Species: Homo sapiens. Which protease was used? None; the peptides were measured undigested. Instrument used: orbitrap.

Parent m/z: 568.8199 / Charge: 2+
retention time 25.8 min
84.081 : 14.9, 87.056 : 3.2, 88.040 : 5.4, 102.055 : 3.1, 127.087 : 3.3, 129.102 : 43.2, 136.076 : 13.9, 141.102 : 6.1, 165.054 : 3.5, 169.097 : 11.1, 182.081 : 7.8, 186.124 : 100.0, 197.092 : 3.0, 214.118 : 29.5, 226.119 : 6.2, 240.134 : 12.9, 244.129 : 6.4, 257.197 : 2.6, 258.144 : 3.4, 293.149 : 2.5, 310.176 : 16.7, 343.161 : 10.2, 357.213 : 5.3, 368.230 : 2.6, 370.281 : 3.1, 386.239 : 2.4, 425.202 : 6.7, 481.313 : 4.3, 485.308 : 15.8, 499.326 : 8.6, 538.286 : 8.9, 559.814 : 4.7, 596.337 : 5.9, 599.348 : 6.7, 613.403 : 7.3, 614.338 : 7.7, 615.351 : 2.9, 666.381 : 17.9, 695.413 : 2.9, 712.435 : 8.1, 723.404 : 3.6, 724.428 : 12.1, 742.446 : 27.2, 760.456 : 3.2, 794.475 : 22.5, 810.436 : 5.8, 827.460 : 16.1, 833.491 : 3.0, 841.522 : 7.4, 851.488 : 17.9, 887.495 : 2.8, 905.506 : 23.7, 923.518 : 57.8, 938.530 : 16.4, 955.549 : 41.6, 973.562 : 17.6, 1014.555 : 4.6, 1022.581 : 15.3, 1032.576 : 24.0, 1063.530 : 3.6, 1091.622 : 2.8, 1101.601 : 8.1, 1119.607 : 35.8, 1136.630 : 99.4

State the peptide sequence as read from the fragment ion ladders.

The precursor sits at m/z 568.8199 with charge 2+, so the neutral mass is 1135.625 Da.

Starting from water plus a proton (19.018), the y series reads from the C-terminus:
y1 182.081: +163.063 = Y
y2 310.176: +128.095 = K
y3 425.202: +115.026 = D
y4 538.286: +113.084 = L/I
y5 666.381: +128.095 = K
y6 794.475: +128.094 = K
y7 923.518: +129.043 = E
y8 1022.581: +99.063 = V
Whole peptide (MH+) minus the last y ion: 114.05 = N

b ladder as read from the N-terminus, with a proton (1.007) as the base:
b2 214.118: +213.111 = possibly G + R, or N + V
b3 343.161: +129.043 = E
b5 599.348: +256.187 = maybe K + K
b6 712.435: +113.087 = L/I
b7 827.460: +115.025 = D
b8 955.549: +128.089 = K
Remainder from the last b ion to MH+ minus water: 163.07 = Y

The matching sequence is NVEKKIDKY, which has a calculated mass of 1135.624 Da. These steps cannot tell L from I.

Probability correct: 99%
Assigned peaks: imm K-NH3 = 84.081, a1 = 87.056, imm D = 88.040, imm E = 102.055, imm Y = 136.076, y1 = 182.081, a2 = 186.124, b2-NH3 = 197.092, b2 = 214.118, internal-EK-H2O = 240.134, internal-DK = 244.129, internal-KK = 257.197, internal-EK = 258.144, y2-NH3 = 293.149, y2 = 310.176, b3 = 343.161, internal-VEK = 357.213, internal-EKK-H2O = 368.230, internal-KKI = 370.281, internal-EKK = 386.239, y3 = 425.202, internal-VEKK = 485.308, internal-EKKI = 499.326, y4 = 538.286, precursor-H2O(2+) = 559.814, b5 = 599.348, y5 = 666.381, b6-NH3 = 695.413, b6 = 712.435, y6 = 794.475, b7-NH3 = 810.436, b7 = 827.460, y7-H2O = 905.506, y7 = 923.518, b8-NH3 = 938.530, b8 = 955.549, y8 = 1022.581, precursor = 1136.630